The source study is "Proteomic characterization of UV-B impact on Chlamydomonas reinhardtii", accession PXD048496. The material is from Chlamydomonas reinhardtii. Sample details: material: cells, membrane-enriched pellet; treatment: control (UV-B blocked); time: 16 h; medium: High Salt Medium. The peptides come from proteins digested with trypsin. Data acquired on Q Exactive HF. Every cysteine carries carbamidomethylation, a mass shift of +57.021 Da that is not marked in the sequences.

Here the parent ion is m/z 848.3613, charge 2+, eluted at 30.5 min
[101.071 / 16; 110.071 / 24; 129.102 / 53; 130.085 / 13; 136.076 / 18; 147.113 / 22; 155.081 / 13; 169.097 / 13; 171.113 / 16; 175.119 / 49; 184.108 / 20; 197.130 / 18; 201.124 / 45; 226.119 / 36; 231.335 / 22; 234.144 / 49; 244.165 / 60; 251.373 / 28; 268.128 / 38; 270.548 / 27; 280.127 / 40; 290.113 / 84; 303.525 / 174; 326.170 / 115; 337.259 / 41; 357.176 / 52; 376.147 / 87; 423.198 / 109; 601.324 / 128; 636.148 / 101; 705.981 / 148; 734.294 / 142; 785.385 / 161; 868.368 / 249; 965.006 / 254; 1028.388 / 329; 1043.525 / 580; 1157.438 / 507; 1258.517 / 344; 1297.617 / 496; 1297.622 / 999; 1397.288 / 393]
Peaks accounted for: y1 = 147.113, y2 = 234.144, y7 = 868.368, y8 = 1028.388, y9 = 1157.438, y12++ = 734.294, b3 = 326.170, y1-H2O = 129.102, y1-NH3 = 130.085, a2 = 201.124
Rank 1: DLPNVECCLNCSSK, probability 99%
Calculated mass: 1694.7062 Da
Bonds covered: 7 of 13
From protein: EF-hand domain-containing protein (CHLRE_08g375200v5, A0A2K3DHN4)
Taxon: Chlamydomonas reinhardtii